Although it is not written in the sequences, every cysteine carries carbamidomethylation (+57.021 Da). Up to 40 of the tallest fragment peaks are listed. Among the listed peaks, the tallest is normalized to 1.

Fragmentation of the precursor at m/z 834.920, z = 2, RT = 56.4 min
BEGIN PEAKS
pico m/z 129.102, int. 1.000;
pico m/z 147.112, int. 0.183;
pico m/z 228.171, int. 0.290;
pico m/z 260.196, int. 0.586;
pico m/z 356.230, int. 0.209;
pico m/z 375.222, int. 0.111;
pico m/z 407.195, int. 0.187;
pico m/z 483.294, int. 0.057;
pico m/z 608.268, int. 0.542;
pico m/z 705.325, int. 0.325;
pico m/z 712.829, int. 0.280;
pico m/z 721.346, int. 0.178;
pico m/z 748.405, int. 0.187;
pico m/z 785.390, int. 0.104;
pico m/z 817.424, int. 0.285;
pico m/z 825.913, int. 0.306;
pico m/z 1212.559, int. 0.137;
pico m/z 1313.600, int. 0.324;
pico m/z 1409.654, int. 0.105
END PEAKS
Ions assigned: y1 (147.112); y2 (260.196); y3 (375.222); y6 (748.405); y10 (1212.559); y11 (1313.600); y12^2 (721.346); y13^2 (785.390); b2 (228.171); b3 (356.230); b12 (1409.654); b12^2 (705.325); y1-H2O (129.102); y12-NH3^2 (712.829); precursor-H2O^2 (825.913)
Candidate: VKQTSFDDHHVDIK
Chance of being right: 0.99
PTMs: none
Formula: C73H113N21O24
Calculated mass: 1667.8267 Da
Explained intensity: 80%
Bond coverage: 8 of 13
Protein: Acetyl-coenzyme A synthetase 1 (acsA1, Q88EH6)
Location: 55-68
Order not fixed by the main ion series: S5-D8, H9-V11

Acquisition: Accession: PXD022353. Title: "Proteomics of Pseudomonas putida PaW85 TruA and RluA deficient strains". The sample derives from Pseudomonas putida KT2440. Sample details: strain: PaW85 (KT2440 isogenic); material: whole cells; genotype: truA deletion; medium: M9 glucose + casamino acids; time: mid-log phase. The digesting enzyme was trypsin. Instrument for these spectra: LTQ Orbitrap XL.